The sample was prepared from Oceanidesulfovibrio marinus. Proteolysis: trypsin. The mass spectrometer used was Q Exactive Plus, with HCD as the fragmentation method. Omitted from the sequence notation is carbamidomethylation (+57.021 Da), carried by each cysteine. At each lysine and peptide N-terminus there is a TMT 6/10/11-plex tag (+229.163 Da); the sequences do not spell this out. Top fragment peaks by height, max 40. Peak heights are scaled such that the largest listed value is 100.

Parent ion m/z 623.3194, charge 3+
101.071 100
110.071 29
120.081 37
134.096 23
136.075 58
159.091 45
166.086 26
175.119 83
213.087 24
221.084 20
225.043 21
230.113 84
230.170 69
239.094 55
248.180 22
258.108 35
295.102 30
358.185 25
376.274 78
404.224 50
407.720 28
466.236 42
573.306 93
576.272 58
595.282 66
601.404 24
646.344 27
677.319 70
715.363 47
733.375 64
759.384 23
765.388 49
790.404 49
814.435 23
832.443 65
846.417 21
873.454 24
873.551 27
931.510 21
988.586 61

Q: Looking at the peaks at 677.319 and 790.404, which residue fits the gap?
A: The separation is 113.085, consistent with leucine or isoleucine (L/I) at residue mass 113.084.

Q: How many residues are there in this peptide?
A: It has 15 residues.

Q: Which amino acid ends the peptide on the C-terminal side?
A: Arginine, written R.

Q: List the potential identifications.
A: EMGVSVVM[Oxidation]LTGDTQR [firm, 99%]

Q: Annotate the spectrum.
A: {"101.071": "immonium Q", "175.119": "y1", "230.170": "whole tag", "404.224": "y3", "576.272": "y5", "646.344": "b4", "677.319": "y6", "715.363": "b5-H2O", "733.375": "b5", "790.404": "y7", "814.435": "b6-H2O", "832.443": "b6", "931.510": "b7"}

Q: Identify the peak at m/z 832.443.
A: m/z 832.443: b6, the first 6 residues (EMGVSV), charge 1+.